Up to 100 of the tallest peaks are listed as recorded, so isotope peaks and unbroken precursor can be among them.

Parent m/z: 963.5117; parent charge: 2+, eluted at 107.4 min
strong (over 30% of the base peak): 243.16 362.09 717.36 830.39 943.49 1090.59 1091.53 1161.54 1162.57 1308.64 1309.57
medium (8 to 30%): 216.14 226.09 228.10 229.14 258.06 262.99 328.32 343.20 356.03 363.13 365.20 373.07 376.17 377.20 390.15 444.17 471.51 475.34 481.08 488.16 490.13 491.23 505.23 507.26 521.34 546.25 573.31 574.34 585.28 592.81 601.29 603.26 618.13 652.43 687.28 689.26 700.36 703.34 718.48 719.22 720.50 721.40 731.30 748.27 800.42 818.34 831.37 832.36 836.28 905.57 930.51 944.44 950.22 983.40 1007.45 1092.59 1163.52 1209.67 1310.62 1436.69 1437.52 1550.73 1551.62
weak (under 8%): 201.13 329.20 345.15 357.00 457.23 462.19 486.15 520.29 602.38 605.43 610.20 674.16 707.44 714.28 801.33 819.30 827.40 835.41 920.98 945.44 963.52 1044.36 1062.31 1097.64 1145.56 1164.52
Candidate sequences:
1. FDINQFAFLLNQISQK | firm, 99%
Mods: none
Precursor error: +2.2 ppm
Explained intensity: 58%
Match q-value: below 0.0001
Protein match: Aspartyl/glutamyl-tRNA(Asn/Gln) amidotransferase subunit B (gatB, D6GSC1)
Protein positions: 365-380
Precursor neutral mass: 1925.009 Da
Residues the ladder does not order: F1-D2, S14-K16
Annotated peaks: 1161.54 is y10, 1090.59 is y9, 830.39 is y7, 1162.57 is y10+i, 717.36 is y6, 1091.53 is y9+i, 943.49 is y8, 1308.64 is y11, 362.09 is y3, 1309.57 is y11+i, 262.99 is b2, 944.44 is y8+i, 831.37 is y7+i, 475.34 is y4, 718.48 is y6+i, 618.13 is b5, 748.27 is b6-NH3, 490.13 is b4, 603.26 is y5, 376.17 is b3, 836.28 is b7, 585.28 is y5-H2O, 818.34 is b7-H2O, 983.40 is b8, 1209.67 is b10, 258.06 is y2-NH3, 363.13 is y3+i, 1436.69 is y12, 1551.62 is y13+i, 1550.73 is y13, 462.19 is a4, 345.15 is y3-NH3, 457.23 is y4-H2O

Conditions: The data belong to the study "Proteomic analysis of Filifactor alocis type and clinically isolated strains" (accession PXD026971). Organism(s): Filifactor alocis. Conditions of this sample: material: cells; medium: fastidious anaerobe agar; time: 3 days; extract: tryptic digest (PreOmics iST). Peptides were produced with trypsin as the protease. Recorded with HCD fragmentation (instrument: Orbitrap Fusion). Fragment m/z values are accurate only to about 0.5.